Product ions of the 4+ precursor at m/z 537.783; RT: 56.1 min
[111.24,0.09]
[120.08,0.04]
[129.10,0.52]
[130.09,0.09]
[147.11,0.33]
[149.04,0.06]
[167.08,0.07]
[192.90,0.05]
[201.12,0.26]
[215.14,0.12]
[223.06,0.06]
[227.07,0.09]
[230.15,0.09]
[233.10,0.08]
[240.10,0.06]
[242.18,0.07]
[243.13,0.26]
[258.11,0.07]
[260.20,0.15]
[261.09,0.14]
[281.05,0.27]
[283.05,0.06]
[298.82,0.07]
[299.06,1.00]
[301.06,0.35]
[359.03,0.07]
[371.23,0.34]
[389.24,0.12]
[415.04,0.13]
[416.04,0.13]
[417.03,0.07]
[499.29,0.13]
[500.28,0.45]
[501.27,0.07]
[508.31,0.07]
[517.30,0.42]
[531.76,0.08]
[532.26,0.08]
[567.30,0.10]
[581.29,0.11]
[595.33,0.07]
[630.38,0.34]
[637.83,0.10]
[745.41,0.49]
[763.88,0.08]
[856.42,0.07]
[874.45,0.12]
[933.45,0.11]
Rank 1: TKDSKLEMEVLEN(deam)LQELK, probability 0.99
Chemical formula: C92H158N22O34S
Cleavages seen: 10 of 17
Protein's organism: Homo sapiens
Annotation:
[111.24,0.09] ?
[120.08,0.04] ?
[129.10,0.52] y1-H2O
[130.09,0.09] y1-NH3
[147.11,0.33] y1
[149.04,0.06] ?
[167.08,0.07] ?
[192.90,0.05] ?
[201.12,0.26] ?
[215.14,0.12] LE-CO internal
[223.06,0.06] ?
[227.07,0.09] ?
[230.15,0.09] b2
[233.10,0.08] EM-CO internal
[240.10,0.06] QE-H2O internal
[242.18,0.07] y2-H2O
[243.13,0.26] LE internal
[258.11,0.07] QE internal
[260.20,0.15] y2
[261.09,0.14] EM internal
[281.05,0.27] ?
[283.05,0.06] ?
[298.82,0.07] ?
[299.06,1.00] ?
[301.06,0.35] ?
[359.03,0.07] ?
[371.23,0.34] y3-H2O
[389.24,0.12] y3
[415.04,0.13] ?
[416.04,0.13] ?
[417.03,0.07] ?
[499.29,0.13] y4-H2O
[500.28,0.45] y4-NH3
[501.27,0.07] ?
[508.31,0.07] ?
[517.30,0.42] y4
[531.76,0.08] b9 2+
[532.26,0.08] ?
[567.30,0.10] ?
[581.29,0.11] b10 2+
[595.33,0.07] ?
[630.38,0.34] y5
[637.83,0.10] b11 2+
[745.41,0.49] y6
[763.88,0.08] ?
[856.42,0.07] ?
[874.45,0.12] y7
[933.45,0.11] ?

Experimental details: The specimen is from Homo sapiens. Protease for the digest: trypsin. Spectra were acquired by HCD fragmentation.